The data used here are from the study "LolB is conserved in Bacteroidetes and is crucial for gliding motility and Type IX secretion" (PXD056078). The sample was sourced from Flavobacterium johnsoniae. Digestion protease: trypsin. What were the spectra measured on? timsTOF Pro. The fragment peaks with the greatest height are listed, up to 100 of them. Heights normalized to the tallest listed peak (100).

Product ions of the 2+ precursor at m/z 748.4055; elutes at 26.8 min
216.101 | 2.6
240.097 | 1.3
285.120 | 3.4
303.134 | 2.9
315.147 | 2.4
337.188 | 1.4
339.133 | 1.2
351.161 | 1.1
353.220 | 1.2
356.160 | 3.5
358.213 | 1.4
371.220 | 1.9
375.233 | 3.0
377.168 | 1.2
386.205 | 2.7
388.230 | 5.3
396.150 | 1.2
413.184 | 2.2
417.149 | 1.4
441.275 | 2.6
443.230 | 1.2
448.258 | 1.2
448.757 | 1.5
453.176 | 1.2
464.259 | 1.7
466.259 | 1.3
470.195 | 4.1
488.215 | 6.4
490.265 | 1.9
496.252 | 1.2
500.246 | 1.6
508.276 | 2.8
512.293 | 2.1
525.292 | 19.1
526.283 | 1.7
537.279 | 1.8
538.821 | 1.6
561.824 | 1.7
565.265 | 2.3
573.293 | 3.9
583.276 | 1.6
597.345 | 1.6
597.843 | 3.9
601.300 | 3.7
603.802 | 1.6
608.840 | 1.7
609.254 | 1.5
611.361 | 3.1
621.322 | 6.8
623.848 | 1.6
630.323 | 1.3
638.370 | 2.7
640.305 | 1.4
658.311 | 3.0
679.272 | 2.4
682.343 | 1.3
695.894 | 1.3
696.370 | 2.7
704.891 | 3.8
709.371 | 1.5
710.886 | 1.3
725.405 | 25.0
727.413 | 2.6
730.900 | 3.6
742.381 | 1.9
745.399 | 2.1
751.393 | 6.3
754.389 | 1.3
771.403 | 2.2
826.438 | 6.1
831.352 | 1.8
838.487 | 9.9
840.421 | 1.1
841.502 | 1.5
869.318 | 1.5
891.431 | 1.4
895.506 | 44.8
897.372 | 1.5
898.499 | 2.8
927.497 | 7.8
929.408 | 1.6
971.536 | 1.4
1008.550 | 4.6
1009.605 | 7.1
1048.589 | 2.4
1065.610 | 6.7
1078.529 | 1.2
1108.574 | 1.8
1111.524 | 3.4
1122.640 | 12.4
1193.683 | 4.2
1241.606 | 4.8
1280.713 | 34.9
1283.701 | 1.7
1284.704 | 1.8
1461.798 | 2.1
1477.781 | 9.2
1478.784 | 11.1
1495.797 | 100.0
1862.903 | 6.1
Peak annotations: 388.230 is y3 +NVR, 525.292 is y4 +H, 638.370 is y5 +I, 725.405 is y6 +S, 838.487 is y7 +L, 895.506 is y8 +G, 448.258 is y8 2+, 1065.610 is y10 +GI, 1122.640 is y11 +G, 561.824 is y11 2+, 1193.683 is y12 +A, 597.345 is y12 2+, 1280.713 is y13 +S, 704.891 is y14 2+ +Q, 216.101 is b2 +SQ, 303.134 is b3 +S, 488.215 is b6 +AGG, 601.300 is b7 +I, 658.311 is b8 +G, 771.403 is b9 +L, 1108.574 is b12 +SIH, 1048.589 is y10-NH3, 695.894 is y14-H2O 2+, 696.370 is y14-NH3 2+, 285.120 is b3-H2O, 356.160 is b4-H2O, 413.184 is b5-H2O, 470.195 is b6-H2O, 583.276 is b7-H2O, 640.305 is b8-H2O, 840.421 is b10-H2O, 630.323 is a8, 1495.797 is p, 464.259 is int IHNV
Call: SQSAGGIGLSIHNVR [99%]
Elemental formula: C62H106N22O21; Precursor error: +4.1 ppm; Backbone bonds with an ion: 12 of 14; Measured neutral mass: 1494.796 Da; Specificity: one end was not made by the enzyme